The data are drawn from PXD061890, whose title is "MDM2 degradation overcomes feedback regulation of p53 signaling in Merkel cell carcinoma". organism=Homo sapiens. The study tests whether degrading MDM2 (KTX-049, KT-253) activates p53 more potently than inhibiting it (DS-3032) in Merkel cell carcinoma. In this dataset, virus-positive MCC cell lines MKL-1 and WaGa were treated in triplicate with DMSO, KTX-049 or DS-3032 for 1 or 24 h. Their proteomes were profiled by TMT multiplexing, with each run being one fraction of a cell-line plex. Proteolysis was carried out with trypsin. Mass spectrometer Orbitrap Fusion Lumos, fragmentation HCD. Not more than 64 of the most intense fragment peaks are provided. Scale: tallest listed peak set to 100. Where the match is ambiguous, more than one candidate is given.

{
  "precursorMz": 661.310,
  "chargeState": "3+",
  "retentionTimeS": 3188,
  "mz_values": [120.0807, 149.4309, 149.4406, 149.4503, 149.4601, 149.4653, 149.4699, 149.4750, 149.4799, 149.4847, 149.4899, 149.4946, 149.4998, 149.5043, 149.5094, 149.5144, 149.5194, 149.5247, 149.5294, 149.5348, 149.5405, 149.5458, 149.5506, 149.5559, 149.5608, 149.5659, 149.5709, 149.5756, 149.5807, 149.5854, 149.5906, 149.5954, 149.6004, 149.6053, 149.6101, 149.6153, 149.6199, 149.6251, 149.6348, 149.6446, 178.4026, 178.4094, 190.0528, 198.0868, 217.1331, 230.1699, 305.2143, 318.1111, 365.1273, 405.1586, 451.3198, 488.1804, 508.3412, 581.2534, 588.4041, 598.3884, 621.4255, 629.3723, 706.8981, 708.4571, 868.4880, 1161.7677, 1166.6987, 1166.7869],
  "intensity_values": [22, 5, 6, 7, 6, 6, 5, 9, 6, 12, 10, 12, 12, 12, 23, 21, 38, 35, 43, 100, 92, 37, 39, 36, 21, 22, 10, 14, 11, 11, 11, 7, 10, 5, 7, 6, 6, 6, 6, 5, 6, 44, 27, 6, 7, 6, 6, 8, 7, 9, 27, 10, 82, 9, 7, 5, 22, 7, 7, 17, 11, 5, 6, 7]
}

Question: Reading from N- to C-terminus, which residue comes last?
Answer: Lysine, symbol K.

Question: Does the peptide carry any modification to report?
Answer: Yes, the peptide bears acetylation on the N-terminus, oxidation on M1, carbamidomethylation on C7, carbamidomethylation on C10 and a TMTpro tag on K14.

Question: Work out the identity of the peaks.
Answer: y1 +K[TMTpro] = 451.32; y2 +G = 508.34; y3 +L = 621.43; y4 +S = 708.46; y5 +C[Carbamidomethyl] = 868.49; b1 +[Acetyl]-M[Oxidation] = 190.05; b2 +Q = 318.11; b4-H2O = 488.18; internal FC[Carbamidomethyl]G = 365.13; internal PFC[Carbamidomethyl] = 405.16; imm. F = 120.08; whole tag = 305.21

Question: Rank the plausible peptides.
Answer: [Acetyl]-M[Oxidation]QSTPFC[Carbamidomethyl]GFC[Carbamidomethyl]SLGK[TMTpro] - 0.99

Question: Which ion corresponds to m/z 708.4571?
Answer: m/z 708.4571 = y4; the last 4 residues (SLGK), charge 1+.